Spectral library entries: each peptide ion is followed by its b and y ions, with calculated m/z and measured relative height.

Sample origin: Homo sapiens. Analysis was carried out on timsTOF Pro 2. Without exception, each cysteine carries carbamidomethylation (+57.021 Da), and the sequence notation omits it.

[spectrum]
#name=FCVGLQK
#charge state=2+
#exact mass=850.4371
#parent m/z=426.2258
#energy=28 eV
275.171	0.34 y2
308.106	0.64 b2
388.255	0.52 y3
407.175	0.70 b3
445.277	0.63 y4
464.196	0.54 b4
544.345	1.00 y5
704.376	0.85 y6

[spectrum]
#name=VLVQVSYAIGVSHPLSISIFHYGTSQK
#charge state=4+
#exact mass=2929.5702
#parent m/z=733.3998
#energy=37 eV
312.228	0.35 b3
440.287	0.44 b4
520.273	0.67 y5
539.355	0.49 b5
683.336	0.50 y6
684.351	0.65 y12²⁺
740.893	1.00 y13²⁺
789.420	0.64 y14²⁺
820.395	0.51 y7
901.465	0.93 y16²⁺
967.463	0.29 y8
973.572	0.23 b9
979.510	0.70 y18²⁺
1036.052	0.49 y19²⁺
1071.571	0.65 y20²⁺
1080.547	0.14 y9
1153.102	0.38 y21²⁺
1167.579	0.61 y10
1196.618	0.18 y22²⁺
1246.153	0.59 y23²⁺
1280.663	0.71 y11

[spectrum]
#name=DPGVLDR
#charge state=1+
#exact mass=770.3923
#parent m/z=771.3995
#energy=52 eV
290.146	0.33 y2
403.230	0.55 y3
482.261	0.26 b5
559.320	0.17 y5
656.373	1.00 y6

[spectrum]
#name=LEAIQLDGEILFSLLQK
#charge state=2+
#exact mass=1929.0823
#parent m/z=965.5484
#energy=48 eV
314.171	0.63 b3
388.255	0.70 y3
427.255	0.63 b4
588.372	0.34 y5
735.440	0.45 y6
848.524	1.00 y7
1147.672	0.44 y10
1262.699	0.55 y11
1375.783	0.58 y12

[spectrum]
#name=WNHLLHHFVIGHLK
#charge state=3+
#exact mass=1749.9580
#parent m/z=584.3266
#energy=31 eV
301.130	0.54 b2
397.256	0.45 y3
438.188	0.43 b3
475.782	1.00 y8²⁺
543.275	0.95 b8²⁺
544.312	0.66 y9²⁺
551.273	0.82 b4
567.361	0.58 y5
600.854	0.83 y10²⁺
664.357	0.78 b5
666.430	0.52 y6
725.925	0.66 y12²⁺
746.391	0.78 b12²⁺
782.947	0.71 y13²⁺
801.415	0.55 b6
813.498	0.64 y7
950.557	0.52 y8
1085.543	0.47 b8
1087.616	0.35 y9
1184.611	0.33 b9

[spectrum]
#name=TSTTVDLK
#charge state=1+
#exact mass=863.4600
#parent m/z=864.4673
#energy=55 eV
260.197	0.76 y2
375.224	0.19 y3
391.182	0.41 b4
474.292	1.00 y4
490.251	0.27 b5
575.340	0.69 y5
605.278	0.69 b6
676.388	0.36 y6
718.362	0.29 b7
763.420	0.40 y7

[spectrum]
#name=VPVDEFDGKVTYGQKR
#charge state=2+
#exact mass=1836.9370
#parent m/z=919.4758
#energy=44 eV
411.224	1.00 b4
540.266	0.71 b5
687.335	0.42 b6
802.362	0.40 b7
1036.590	0.61 y9
1151.617	0.34 y10
1298.685	0.57 y11

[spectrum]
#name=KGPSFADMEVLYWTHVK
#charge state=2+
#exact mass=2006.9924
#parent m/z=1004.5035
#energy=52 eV
383.240	1.00 y3
484.288	0.46 y4
670.367	0.85 y5
703.341	0.42 b7
833.430	0.69 y6
834.381	0.36 b8
946.515	0.69 y7
963.424	0.63 b9
1174.625	0.62 y9
1175.577	0.97 b11
1305.666	0.65 y10
1420.693	0.66 y11
1491.730	0.66 y12